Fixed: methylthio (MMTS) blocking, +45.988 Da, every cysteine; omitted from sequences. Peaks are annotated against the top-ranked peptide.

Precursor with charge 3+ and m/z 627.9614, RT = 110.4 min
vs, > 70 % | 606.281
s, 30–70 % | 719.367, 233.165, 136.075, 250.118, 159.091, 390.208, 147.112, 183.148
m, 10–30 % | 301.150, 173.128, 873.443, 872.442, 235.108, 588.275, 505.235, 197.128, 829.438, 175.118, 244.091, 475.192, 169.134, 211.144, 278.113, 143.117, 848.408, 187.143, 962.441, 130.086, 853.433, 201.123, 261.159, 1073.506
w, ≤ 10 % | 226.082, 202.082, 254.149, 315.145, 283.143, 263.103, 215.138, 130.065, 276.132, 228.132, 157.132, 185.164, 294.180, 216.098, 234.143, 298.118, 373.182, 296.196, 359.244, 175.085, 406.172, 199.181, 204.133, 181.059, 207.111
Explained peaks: Y immonium 136.08, W immonium 159.09, internal SI-CO 173.13, y1 175.12, internal IT-CO 187.14, internal IT-H2O 197.13, internal SI 201.12, internal IT 215.14, internal QS 216.10, internal NE-H2O 226.08, internal NE 244.09, a2 250.12, b2 278.11, internal WQ 315.15, y3-NH3 373.18, y3 390.21, b3 406.17, b4-H2O 475.19, y4 505.24, b5-H2O 588.28, b5 606.28, y6 719.37, y7 848.41, y8 962.44
Leading candidate: NYQSIWQNEITDSQR (confidence 99%)
Modifications: none
Formula: C80H120N24O29
Calculated monoisotopic mass: 1880.8653 Da
Error: -1.6 ppm
Explained intensity: 55%
Cleavages seen: 9 of 14
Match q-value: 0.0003
Observed mass: 1880.862 Da

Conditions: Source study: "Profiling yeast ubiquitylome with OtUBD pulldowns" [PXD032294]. organism=Saccharomyces cerevisiae. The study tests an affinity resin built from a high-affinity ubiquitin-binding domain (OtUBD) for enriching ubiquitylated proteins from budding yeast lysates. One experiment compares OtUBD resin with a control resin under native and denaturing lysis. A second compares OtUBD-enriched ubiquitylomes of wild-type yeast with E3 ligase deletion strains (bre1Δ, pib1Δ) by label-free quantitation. Conditions of this sample: material: whole cell lysate, affinity pulldown eluate; medium: YPD; time: mid-exponential phase. The proteins had been digested by trypsin. Instrument of acquisition: Q Exactive.